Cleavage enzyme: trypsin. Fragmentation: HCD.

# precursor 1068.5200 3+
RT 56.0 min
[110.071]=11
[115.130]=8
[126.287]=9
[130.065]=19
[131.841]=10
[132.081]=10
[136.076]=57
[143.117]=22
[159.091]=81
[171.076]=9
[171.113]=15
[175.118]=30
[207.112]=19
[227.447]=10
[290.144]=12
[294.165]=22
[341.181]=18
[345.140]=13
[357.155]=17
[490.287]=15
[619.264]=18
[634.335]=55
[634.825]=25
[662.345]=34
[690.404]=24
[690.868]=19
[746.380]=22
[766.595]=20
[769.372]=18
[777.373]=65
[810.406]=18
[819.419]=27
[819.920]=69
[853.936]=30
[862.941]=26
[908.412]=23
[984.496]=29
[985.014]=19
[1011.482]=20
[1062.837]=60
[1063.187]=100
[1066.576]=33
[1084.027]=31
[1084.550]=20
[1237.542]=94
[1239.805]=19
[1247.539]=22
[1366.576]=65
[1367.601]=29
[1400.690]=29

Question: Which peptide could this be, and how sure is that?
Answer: RHPVTVYNVSNLQESLEAEEMDEETKR - probable, 90%

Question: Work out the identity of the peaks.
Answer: {"y1": 175.118, "y5": 662.345, "y6": 777.373, "y7": 908.412, "y10": 1237.542, "y10++": 619.264, "y11": 1366.576, "b2": 294.165, "b4": 490.287, "b6": 690.404, "b9": 1066.576, "b11++": 634.335, "b12++": 690.868, "b14++": 819.419, "b15++": 862.941, "b19++": 1084.027, "b13-NH3++": 746.380, "b14-H2O++": 810.406, "b15-H2O++": 853.936, "precursor-NH3+++": 1062.837, "int QES": 345.140, "imm. H": 110.071, "imm. Y": 136.076}

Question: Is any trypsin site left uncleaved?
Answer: 2, on the C-terminal side of R1 and K26.

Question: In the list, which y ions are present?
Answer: y1, y5, y6, y7, y10 and y11.

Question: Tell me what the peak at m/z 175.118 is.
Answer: m/z: 175.118 | Ion: y1 | Description: the last residue (R), charge 1+

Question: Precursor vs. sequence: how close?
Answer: Compared with the calculated m/z (1068.5140), the error amounts to +5.6 ppm.